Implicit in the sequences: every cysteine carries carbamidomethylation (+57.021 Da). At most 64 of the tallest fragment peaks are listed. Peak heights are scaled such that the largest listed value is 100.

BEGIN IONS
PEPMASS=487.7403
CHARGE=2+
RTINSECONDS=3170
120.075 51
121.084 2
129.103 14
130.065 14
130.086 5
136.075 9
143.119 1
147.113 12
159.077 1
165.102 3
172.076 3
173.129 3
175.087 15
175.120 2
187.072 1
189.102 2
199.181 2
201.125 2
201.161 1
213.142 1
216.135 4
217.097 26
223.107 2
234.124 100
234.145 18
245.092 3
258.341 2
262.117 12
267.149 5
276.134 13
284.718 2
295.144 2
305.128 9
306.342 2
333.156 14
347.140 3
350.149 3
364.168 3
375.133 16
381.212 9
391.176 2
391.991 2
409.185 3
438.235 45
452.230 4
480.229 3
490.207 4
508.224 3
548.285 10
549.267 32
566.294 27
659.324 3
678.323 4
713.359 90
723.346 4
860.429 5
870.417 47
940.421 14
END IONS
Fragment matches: y1-18 at 129.103; y1-17 at 130.086; y1 at 147.113; y2-18 at 216.135; a2 at 234.124; y2 at 234.145; b2-17 at 245.092; b2 at 262.117; internal FF-28 at 267.149; internal FQ at 276.134; internal FF at 295.144; internal FQG at 333.156; y3 at 381.212; b3-18 at 391.176; b3 at 409.185; y4 at 438.235; y5-18 at 548.285; y5-17 at 549.267; y5 at 566.294; y6 at 713.359; y7 at 860.429
ID: NFFQGFSK
Estimated probability: 0.99
Molecular formula: C47H63N11O12; Precursor mass error: +0.3 ppm; Protein match: EF-hand calcium-binding domain-containing protein, putative (PF3D7_0816400, C0H4U9); Residues: 155-162; Order not shown by the fragments: none

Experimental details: Material from Plasmodium falciparum 3D7 was analysed. Recorded for this sample: strain: 3D7; material: schizont-stage parasites (saponin-lysed infected erythrocytes); treatment: vehicle (DMSO); time: 11 hours labelling, 34 to 45 hours post-invasion; medium: RPMI 1640 with Albumax II; extract: YnMyr-labelled proteins, neutravidin enriched. Digestion enzyme: trypsin. For these measurements the instrument was Q Exactive.